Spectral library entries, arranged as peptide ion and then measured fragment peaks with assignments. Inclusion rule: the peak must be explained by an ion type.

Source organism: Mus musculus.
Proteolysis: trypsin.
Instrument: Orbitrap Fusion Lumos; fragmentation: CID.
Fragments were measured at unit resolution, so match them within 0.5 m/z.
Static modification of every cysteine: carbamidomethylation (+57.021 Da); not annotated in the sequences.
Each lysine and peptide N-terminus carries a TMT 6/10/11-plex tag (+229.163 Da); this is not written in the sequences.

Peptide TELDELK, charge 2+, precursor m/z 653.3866
331.17 13 b1
376.30 36 y1
377.24 7 y1 iso1
432.26 8 a2
460.29 33 b2
489.41 36 y2
490.30 7 y2 iso1
573.39 20 b3
574.55 7 b3 iso1
618.44 100 y3
619.49 13 y3 iso1
644.40 56 precursor-H2O++
688.46 94 b4
689.38 18 b4 iso1
733.48 28 y4
817.41 40 b5
818.43 9 b5 iso1
846.57 35 y5
930.54 23 b6
975.61 24 y6
Reliability: 99%

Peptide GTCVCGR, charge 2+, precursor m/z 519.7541
157.98 11 y1-NH3
175.06 9 y1
215.09 11 y2-NH3
232.12 10 y2
287.12 7 b1
360.31 8 a2
375.18 34 y3-NH3
388.31 15 b2
392.20 7 y3
491.23 10 y4
510.93 95 precursor-H2O++
548.23 47 b3
629.28 11 b4-H2O
647.35 100 b4
648.24 10 b4 iso1
651.24 14 y5
752.27 20 y6
779.38 11 a5
807.41 63 b5
808.32 5 b5 iso1
864.35 45 b6
865.48 8 b6 iso1
Reliability: 99%

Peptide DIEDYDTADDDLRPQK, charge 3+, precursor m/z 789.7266
376.32 6 y1
435.87 100 y5++
493.32 15 y6++
550.98 22 y7++
559.33 5 a3
587.44 6 b3
601.47 28 y3
694.53 46 y10++
702.43 30 b4
703.44 7 b4 iso1
749.57 7 b11++
757.68 17 y4
833.59 33 y12++
865.41 5 b5
870.51 5 y5
891.11 10 y13++
955.64 7 y14++
980.50 22 b6
981.50 6 b6 iso1
1012.22 13 y15++
1267.63 14 b9
1268.67 5 b9 iso1
1382.63 9 b10
1497.71 25 b11
1498.66 12 b11 iso1
Reliability: 99%